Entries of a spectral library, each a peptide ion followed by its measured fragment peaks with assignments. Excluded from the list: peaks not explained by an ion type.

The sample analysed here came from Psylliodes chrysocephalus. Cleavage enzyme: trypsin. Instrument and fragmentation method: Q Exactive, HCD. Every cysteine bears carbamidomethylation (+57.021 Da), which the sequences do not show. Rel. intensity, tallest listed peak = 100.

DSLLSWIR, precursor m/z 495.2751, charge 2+
86.097   100 immonium L/I; 88.040   3 a1; 112.087   7 immonium R-NH3; 158.092   11 y1-NH3; 173.128   6 int SL-CO; 175.071   14 a2; 175.119   16 y1; 183.113   3 int SL-H2O; 185.055   4 b2-H2O; 199.180   8 int LL-CO;
201.123   9 int SL; 203.066   17 b2; 227.175   3 int LL; 274.119   3 int SW; 288.203   5 y2; 298.140   32 b3-H2O; 316.150   11 b3; 474.283   10 y3; 561.314   58 y4; 656.385   3 y5-H2O;
674.398   42 y5; 787.485   11 y6
Estimated confidence: very strong

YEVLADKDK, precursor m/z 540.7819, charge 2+
84.081   45 immonium K-NH3; 86.097   83 immonium L/I; 88.040   7 immonium D; 129.102   100 y1-H2O; 130.086   17 y1-NH3; 136.076   76 immonium Y; 147.113   45 y1; 244.128   14 y2-H2O; 265.118   81 a2; 293.113   93 b2;
390.232   19 y3; 392.180   24 b3; 394.729   9 y7^2; 450.244   7 y8-H2O^2; 505.260   9 b4; 576.298   32 b5; 689.381   29 y6; 788.453   50 y7; 819.434   35 b7; 917.476   9 y8
Estimated confidence: very strong

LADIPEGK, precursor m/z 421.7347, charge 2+
70.066   15 immonium P; 84.081   14 immonium K-NH3; 86.097   100 immonium L/I; 129.103   14 y1-H2O; 130.086   5 y1-NH3; 147.113   8 y1; 157.133   41 a2; 185.129   25 b2; 199.107   2 int PE-CO; 204.134   13 y2;
227.103   2 int PE; 284.125   1 int PEG; 300.155   14 b3; 315.164   1 y3-H2O; 333.176   1 y3; 412.222   2 y4-H2O; 430.230   35 y4; 543.312   4 y5; 658.345   11 y6; 729.379   6 y7
Estimated confidence: very strong

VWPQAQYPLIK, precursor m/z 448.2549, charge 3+
101.071   18 immonium Q; 129.102   25 y1-H2O; 130.086   19 y1-NH3; 136.076   100 immonium Y; 147.113   40 y1; 159.091   16 immonium W; 235.671   24 y4^2; 242.186   9 y2-H2O; 258.160   33 a2; 260.196   44 y2;
286.155   46 b2; 297.156   34 int PQA; 324.227   14 int PLI; 373.281   11 y3; 374.210   11 int YPL; 425.213   25 int PQAQ; 470.333   79 y4; 511.266   17 b4; 520.790   9 y9-NH3^2; 529.305   10 y9^2;
582.302   9 b5; 588.279   8 int PQAQY; 633.397   38 y5; 744.424   11 y6-NH3; 832.491   13 y7
Estimated confidence: very strong

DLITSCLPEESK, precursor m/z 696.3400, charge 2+
129.102   3 y1-H2O; 130.087   1 y1-NH3; 133.043   4 immonium C(cam); 147.113   3 y1; 187.144   9 int IT-CO; 189.087   3 int TS; 197.128   3 int IT-H2O; 201.123   73 a2; 215.139   14 int IT; 227.102   3 int PE;
229.118   100 b2; 234.145   9 y2; 248.069   3 int SC; 314.206   3 a3; 342.202   19 b3; 345.177   4 y3-H2O; 349.118   4 int TSC; 356.145   9 int PEE; 361.153   1 int SCL; 363.188   7 y3;
425.237   5 b4-H2O; 443.177   4 int PEES; 443.250   12 b4; 462.200   5 int ITSC; 475.216   2 y8^2; 492.228   4 y4; 512.271   3 b5-H2O; 525.744   3 y9^2; 571.270   5 y5-H2O; 573.276   3 y10-H2O^2;
582.285   3 y10^2; 589.283   74 y5; 672.303   1 b6-H2O; 687.336   3 prec-H2O^2; 702.366   16 y6; 845.367   2 y7-NH3; 862.397   20 y7; 931.414   1 y8-H2O; 949.428   42 y8; 1032.461   4 y9-H2O;
1050.476   85 y9; 1163.562   13 y10
Estimated confidence: very strong